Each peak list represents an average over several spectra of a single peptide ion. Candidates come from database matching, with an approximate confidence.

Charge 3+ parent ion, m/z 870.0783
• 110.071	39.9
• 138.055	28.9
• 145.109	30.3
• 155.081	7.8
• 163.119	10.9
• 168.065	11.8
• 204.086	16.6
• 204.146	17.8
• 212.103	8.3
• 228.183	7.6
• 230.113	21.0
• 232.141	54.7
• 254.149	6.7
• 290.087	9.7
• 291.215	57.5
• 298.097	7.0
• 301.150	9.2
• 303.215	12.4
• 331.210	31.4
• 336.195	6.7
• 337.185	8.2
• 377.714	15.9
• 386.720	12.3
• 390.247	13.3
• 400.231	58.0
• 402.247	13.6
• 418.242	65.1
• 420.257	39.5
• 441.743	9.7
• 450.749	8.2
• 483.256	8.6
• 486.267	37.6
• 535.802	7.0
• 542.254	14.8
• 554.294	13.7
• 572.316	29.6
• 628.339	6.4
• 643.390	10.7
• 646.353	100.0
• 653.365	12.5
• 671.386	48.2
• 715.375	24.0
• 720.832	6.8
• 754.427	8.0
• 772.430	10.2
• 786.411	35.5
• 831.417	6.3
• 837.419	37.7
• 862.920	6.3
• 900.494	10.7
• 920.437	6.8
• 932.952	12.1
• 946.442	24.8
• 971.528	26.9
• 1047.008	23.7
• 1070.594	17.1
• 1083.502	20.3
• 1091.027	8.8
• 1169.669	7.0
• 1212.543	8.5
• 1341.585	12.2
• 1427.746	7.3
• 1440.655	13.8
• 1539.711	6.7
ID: (+144.10)-SVSPGVTQAVVEEHC(+57.02)AS(+79.97)PEEK(+144.10) (almost certain)
Modifications: an iTRAQ 4-plex tag on the N-terminus, carbamidomethylation on C15, phosphorylation on S17 and an iTRAQ 4-plex tag on K21
Calculated mass: 2607.2131 Da
Matched intensity: 83%
From protein: Microtubule-associated protein 1B (Map1b, P14873)
Order not shown by the fragments: P4-G5, H14-C15, A16-S17, P18-E19
Peaks accounted for:
| m/z | ion |
|---|---|
| 110.071 | imm. H |
| 145.109 | intact tag |
| 155.081 | int. PG |
| 204.146 | a1 |
| 212.103 | int. TQ-H2O |
| 230.113 | int. TQ |
| 232.141 | b1 |
| 254.149 | int. PGV |
| 291.215 | y1 |
| 298.097 | int. HC(+57.02) |
| 301.150 | int. TQA |
| 303.215 | a2 |
| 331.210 | b2 |
| 390.247 | a3 |
| 400.231 | b3-H2O |
| 402.247 | y2-H2O |
| 418.242 | b3 |
| 420.257 | y2 |
| 483.256 | int. PGVTQ |
| 542.254 | y8-H3PO4^2 |
| 554.294 | int. PGVTQA |
| 572.316 | b5 |
| 628.339 | y4-H2O |
| 643.390 | a6 |
| 646.353 | y4 |
| 671.386 | b6 |
| 715.375 | y5-H3PO4 |
| 720.832 | y11-H3PO4^2 |
| 754.427 | b7-H2O |
| 772.430 | b7 |
| 786.411 | y6-H3PO4 |
| 837.419 | precursor-H3PO4^3 |
| 862.920 | b15^2 |
| 900.494 | b8 |
| 920.437 | y15-H3PO4^2 |
| 932.952 | b17-H3PO4^2 |
| 946.442 | y7-H3PO4 |
| 971.528 | b9 |
| 1047.008 | y18-H3PO4^2 |
| 1070.594 | b10 |
| 1083.502 | y8-H3PO4 |
| 1169.669 | b11 |
| 1212.543 | y9-H3PO4 |
| 1341.585 | y10-H3PO4 |
| 1427.746 | b13 |
| 1440.655 | y11-H3PO4 |
| 1539.711 | y12-H3PO4 |

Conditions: The sample under study is from Mus musculus. Ions fragmented via HCD.